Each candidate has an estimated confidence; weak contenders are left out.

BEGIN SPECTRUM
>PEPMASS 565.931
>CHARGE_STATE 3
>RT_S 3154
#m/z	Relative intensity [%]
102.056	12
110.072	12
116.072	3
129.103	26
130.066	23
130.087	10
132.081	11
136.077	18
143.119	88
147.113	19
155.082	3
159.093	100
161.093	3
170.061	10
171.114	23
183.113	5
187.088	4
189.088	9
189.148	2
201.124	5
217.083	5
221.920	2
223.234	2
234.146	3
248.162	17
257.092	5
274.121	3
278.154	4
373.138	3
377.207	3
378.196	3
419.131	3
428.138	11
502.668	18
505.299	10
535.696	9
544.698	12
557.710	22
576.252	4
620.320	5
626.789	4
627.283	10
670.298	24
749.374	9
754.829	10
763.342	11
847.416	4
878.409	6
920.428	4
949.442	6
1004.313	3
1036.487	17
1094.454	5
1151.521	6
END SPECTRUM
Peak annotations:
  147.113 y1
  248.162 y2
  377.207 y3
  505.299 y4
  620.320 y5
  749.374 y6
  878.409 y7
  949.442 y8
  1036.487 y9
  1151.521 y10
  576.252 y10^2
  626.789 y11^2
  670.298 y12^2
  763.342 y13^2
  171.114 b2
  129.103 y1-18
  130.087 y1-17
  116.072 y2-17^2
  754.829 y13-17^2
  143.119 a2
  161.093 internal-ST-28
  189.088 internal-ST
  217.083 internal-TD
  274.121 internal-WS
  102.056 imm E
  159.093 imm W
Best hit: GLWSTDSAEEDKETK - firm
Mods: none; Formula: C71H110N18O30; Bond coverage: 13 of 14; Protein match: M-phase phosphoprotein 8 (MPHOSPH8, Q99549); Neutral mass: 1694.771 Da; Residues the ladder does not order: G1-L2

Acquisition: The sample comes from Homo sapiens. Experimental condition: strain: HMEC; material: cell line. Digestion: trypsin. Ion dissociation was performed by HCD.